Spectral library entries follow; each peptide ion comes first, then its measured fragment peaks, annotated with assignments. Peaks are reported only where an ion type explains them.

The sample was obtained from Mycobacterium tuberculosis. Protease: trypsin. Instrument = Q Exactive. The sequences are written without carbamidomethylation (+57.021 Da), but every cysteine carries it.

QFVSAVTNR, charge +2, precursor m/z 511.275
746.403|73% y7
647.355|100% y6
560.313|46% y5
289.165|91% y2
258.121|49% b2-H2O
248.140|52% a2
175.118|91% y1
Match probability: 0.99